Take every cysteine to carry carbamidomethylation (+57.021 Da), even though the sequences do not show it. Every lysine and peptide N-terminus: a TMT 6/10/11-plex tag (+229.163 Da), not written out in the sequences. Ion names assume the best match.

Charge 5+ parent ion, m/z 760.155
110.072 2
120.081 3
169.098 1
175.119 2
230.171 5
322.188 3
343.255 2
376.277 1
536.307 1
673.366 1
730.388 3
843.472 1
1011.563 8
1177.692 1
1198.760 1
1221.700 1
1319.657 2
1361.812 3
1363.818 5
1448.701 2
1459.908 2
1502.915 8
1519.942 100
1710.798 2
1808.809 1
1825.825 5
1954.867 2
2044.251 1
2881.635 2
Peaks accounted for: 110.07 imm. H; 120.08 imm. F; 230.17 intact tag; 376.28 y1; 536.31 y2; 673.37 y3; 730.39 y4; 843.47 y5; 1011.56 y7; 1221.70 y9; 1319.66 b10; 1448.70 b11; 1710.80 b13; 1808.81 b14-NH3; 1825.83 b14; 1954.87 b15
Possible identities:
- GPPQQHGHHNEFDDEFEDDDPLPAIGHCK | 0.90
Theoretical neutral mass: 3795.7378 Da
Matched intensity: 24%
Bond coverage: 12 of 28
From protein: Formin-binding protein 1-like (FNBP1L, Q5T0N5)
Residues: 516-544
Taxon: Homo sapiens
Stretches of unproven order: G1-N10, F12-D13, F16-D20, P21-L22, P23-A24

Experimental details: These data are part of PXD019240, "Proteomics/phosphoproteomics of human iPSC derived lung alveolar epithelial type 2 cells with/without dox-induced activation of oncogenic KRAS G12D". Source organism: Homo sapiens. Sample conditions: strain: iPSC line with NKX2-1 GFP and SFTPC tdTomato reporters; material: iPSC-derived alveolar epithelial type 2 cells; genotype: doxycycline-inducible KRAS G12D in AAVS1; extract: whole proteome; tmt mix: doxycycline vs vehicle. Protease: trypsin. MS instrument: Q Exactive HF-X. Charge deconvolution was applied to those fragments whose charge was readable.